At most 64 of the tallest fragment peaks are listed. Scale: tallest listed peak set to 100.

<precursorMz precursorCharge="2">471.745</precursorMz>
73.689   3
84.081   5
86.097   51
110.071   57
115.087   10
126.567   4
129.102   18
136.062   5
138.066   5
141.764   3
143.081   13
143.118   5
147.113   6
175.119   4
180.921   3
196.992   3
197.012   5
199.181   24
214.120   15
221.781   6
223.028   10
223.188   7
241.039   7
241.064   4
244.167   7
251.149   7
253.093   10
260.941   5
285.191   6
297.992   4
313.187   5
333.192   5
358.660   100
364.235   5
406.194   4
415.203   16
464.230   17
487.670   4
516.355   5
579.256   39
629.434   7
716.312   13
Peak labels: {"175.119": "y1 +R", "333.192": "y3 +TG", "464.230": "y4 +M", "579.256": "y5 +D", "716.312": "y6 +H", "358.660": "y6^2", "415.203": "y7^2 +L", "364.235": "b3 +LLH", "406.194": "y7-18^2", "199.181": "a2", "251.149": "internal-LH", "253.093": "internal-HD", "86.097": "imm L/I", "110.071": "imm H"}
Proposed peptide: LLHDMTGR
Estimated probability: 99%
Mods: none
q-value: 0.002
Measured neutral mass: 941.475 Da
Probably co-isolated: AAAVLGAIKK [z=2] - b2 143.081, y1 147.113, b3 214.120, b4 313.187, y5 516.355, y6 629.434

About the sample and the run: Sample: Chlamydomonas reinhardtii. Proteolysis: trypsin. The experiment used Q Exactive as its mass spectrometer.